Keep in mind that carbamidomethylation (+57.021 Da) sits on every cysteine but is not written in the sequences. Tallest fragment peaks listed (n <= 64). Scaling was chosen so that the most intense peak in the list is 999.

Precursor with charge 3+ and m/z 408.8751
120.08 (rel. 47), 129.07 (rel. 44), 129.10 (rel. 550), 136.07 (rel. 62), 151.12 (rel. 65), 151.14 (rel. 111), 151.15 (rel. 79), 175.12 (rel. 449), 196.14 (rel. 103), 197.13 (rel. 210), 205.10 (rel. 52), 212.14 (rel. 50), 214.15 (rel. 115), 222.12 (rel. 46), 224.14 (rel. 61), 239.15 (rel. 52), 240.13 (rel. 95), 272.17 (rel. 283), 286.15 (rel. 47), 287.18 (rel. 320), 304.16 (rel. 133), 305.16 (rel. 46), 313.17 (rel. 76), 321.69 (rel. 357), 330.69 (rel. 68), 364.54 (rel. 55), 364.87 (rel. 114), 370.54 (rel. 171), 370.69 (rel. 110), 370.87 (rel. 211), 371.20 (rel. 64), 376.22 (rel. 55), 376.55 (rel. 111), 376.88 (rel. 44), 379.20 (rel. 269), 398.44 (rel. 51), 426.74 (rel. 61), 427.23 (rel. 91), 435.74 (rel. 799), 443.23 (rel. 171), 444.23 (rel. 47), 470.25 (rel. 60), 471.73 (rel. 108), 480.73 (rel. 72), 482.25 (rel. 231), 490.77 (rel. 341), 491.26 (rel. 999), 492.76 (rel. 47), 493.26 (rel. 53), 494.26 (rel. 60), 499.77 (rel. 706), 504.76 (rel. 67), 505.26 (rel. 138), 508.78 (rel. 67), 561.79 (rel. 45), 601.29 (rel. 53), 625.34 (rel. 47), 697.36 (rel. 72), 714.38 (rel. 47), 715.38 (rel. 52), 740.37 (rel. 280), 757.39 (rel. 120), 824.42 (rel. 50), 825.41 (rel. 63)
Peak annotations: 120.08 (b2-H2O(2+)); 175.12 (y1); 222.12 (y3-NH3(2+)); 239.15 (b2-H2O); 240.13 (b2-NH3); 286.15 (y2-H2O); 287.18 (y4(2+)); 304.16 (y2); 305.16 (y2 M+1); 321.69 (y5-H3PO4(2+)); 370.69 (y5(2+)); 376.22 (p-H3PO4(3+)); 379.20 (y6-H3PO4(2+)); 435.74 (y7-H3PO4(2+)); 443.23 (y3-NH3); 444.23 (y3-NH3 M+1); 499.77 (y8-H3PO4(2+)); 740.37 (y5); 757.39 (y6-H3PO4)
Putative IDs:
* KQLDS[Phospho]LRER [secure]
Modifications: phosphorylation on S5 | Precursor error: +0.9 ppm | Organism: Homo sapiens

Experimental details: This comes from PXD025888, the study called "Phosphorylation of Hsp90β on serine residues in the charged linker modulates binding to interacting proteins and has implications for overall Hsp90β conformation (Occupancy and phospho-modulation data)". Organism(s): Homo sapiens. Run on Orbitrap Fusion.